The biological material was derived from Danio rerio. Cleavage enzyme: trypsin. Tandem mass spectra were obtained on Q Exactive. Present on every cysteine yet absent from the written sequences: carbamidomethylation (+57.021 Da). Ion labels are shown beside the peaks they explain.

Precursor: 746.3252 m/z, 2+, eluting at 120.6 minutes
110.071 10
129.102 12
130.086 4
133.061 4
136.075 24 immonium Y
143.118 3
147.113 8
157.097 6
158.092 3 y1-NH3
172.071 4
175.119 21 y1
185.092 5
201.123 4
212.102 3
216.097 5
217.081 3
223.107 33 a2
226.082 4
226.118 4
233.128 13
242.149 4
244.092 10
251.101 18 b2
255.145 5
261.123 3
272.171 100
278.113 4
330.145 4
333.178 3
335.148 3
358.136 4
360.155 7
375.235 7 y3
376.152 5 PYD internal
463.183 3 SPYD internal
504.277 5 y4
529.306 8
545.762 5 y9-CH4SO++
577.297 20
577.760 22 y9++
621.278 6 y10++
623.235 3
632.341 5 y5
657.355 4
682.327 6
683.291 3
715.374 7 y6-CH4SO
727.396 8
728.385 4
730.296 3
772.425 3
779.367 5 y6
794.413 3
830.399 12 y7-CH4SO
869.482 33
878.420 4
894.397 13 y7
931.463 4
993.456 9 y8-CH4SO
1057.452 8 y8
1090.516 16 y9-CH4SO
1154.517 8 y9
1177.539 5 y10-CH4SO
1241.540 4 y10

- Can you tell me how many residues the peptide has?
  12 amino acid residues.

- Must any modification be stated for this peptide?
  Yes. On the peptide: oxidation on M7.

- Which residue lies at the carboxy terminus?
  R = arginine.

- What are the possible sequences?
  SYSPYDM[+15.9949]QESIR
Chance of being right: 0.99